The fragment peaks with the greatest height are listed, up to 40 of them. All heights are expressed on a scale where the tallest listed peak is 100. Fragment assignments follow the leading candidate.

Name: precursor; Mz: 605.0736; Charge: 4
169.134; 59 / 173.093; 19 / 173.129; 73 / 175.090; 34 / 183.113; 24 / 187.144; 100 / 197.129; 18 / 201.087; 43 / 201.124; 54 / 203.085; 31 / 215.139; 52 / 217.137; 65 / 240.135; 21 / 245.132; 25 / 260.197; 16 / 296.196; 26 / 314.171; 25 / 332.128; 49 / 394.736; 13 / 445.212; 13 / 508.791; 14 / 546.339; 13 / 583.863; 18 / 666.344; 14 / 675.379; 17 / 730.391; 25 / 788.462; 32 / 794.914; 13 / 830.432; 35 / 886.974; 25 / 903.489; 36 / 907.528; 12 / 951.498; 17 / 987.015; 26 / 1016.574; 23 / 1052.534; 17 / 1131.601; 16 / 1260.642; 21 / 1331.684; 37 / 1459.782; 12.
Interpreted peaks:
  173.093 int. AT
  173.129 a2
  175.090 int. MA-28
  183.113 b2-18
  187.144 int. TI-28
  197.129 int. TI-18
  201.087 int. AE
  201.124 b2
  203.085 int. MA
  215.139 int. TI
  217.137 int. IM-28
  245.132 int. IM
  296.196 b3-18
  314.171 int. AEI
  332.128 int. MAE
  394.736 y7^2+
  445.212 int. IMAE
  508.791 y9^2+
  546.339 y5
  666.344 y12^2+
  675.379 y6
  730.391 y13^2+
  788.462 y7
  794.914 y14^2+
  830.432 y15^2+
  886.974 y16^2+
  903.489 y8
  951.498 y17^2+
  987.015 y18^2+
  1016.574 y9
  1052.534 y19^2+
  1131.601 y10
  1260.642 y11
  1331.684 y12
  1459.782 y13
Sequence: VTIMAEIAEKAEDIDIERATAK, 99%
Calculated monoisotopic mass: 2416.2519 Da
Intensity explained: 89%
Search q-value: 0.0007
Species: Nitrospira moscoviensis
Order taken from the database: V1-T2, R18-K22

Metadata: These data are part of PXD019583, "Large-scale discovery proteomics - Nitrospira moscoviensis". Biological source: Nitrospira moscoviensis. Sample details: strain: M-1; genome: NZ_CP011801.1; material: cells; medium: NOB mineral salts medium with nitrite; setting: membrane bioreactor, steady state; extract: membrane protein fraction (DDM solubilised). Proteins were subjected to digestion with trypsin. MS used: Q Exactive.